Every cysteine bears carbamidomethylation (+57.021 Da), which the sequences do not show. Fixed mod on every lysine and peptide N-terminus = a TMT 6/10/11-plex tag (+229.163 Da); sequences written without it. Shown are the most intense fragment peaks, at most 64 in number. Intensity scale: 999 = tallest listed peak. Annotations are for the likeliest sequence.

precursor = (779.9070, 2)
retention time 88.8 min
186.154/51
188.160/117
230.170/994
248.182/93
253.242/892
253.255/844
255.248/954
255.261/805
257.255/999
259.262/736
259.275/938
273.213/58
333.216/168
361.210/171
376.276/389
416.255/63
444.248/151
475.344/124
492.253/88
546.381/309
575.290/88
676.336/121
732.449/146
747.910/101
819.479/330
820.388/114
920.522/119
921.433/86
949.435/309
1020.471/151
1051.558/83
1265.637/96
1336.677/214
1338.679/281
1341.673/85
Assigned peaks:
- 230.17: whole tag
- 333.22: a1
- 361.21: b1
- 376.28: y1
- 475.34: y2
- 492.25: b2
- 546.38: y3
- 575.29: b3-CH4SO
- 676.34: b4-CH4SO
- 732.45: y5
- 747.91: prec-CH4SO++
- 819.48: y6
- 820.39: b6-CH4SO
- 920.52: y7
- 949.44: b7-CH4SO
- 1020.47: b8-CH4SO
Putative peptide: MMM(ox)TSGEAVK
Reliability: 75%
Runners-up: MM(ox)MTSGEAVK (prob. 25%)
Protein's organism: Mytilus galloprovincialis

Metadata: The sample was obtained from Mytilus galloprovincialis. Sample conditions: material: oocytes; multiplexed conditions: seawater control, DMSO 1.5 M, ethylene glycol 1.5 M, each cryoprotectant with flash freezing or monitored slow freezing; fraction: 6. Cleavage enzyme: trypsin. These spectra were measured on LTQ Orbitrap Elite.